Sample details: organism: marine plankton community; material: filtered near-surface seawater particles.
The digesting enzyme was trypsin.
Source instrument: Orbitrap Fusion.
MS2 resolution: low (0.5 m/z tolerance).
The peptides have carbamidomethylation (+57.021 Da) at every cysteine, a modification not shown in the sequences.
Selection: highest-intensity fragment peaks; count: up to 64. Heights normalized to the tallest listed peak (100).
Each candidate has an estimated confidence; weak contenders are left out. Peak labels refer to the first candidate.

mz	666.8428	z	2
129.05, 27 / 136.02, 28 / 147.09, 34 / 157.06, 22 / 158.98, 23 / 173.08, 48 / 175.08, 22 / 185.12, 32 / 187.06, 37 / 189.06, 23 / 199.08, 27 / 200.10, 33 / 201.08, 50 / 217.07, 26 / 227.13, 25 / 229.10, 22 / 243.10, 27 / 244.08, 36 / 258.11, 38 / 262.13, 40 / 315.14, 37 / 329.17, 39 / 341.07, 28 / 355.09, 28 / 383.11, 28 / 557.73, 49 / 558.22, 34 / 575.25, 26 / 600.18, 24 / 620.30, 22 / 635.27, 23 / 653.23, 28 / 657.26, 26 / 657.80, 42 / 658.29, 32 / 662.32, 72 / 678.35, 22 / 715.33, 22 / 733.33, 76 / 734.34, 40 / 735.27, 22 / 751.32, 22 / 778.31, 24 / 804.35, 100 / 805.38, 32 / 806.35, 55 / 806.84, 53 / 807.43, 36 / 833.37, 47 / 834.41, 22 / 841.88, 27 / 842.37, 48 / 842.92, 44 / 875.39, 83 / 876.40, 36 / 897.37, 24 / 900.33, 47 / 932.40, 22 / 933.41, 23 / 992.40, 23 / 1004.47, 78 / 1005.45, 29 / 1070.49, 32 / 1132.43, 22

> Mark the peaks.
y1 +R (175.08), y2 +S (262.13), y5 +ELA (575.25), y6 +S (662.32), y7 +A (733.33), y8 +A (804.35), y9 +A (875.39), y10 +E (1004.47), y11 +Q (1132.43), b2 +SL (201.08), b3 +Q (329.17), b6 +EAA (600.18), y1-H2O (157.06), y7-H2O (715.33), b7-H2O (653.23), a2 (173.08), precursor-H2O²⁺ (657.80), y7 isotope (734.34), y8 isotope (805.38), y9 isotope (876.40), y10 isotope (1005.45)

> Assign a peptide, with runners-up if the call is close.
SLQEAAASELASR
ID confidence: 99%

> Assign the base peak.
m/z 804.35 is due to y8, that is, the last 8 residues (AASELASR), charge 1+.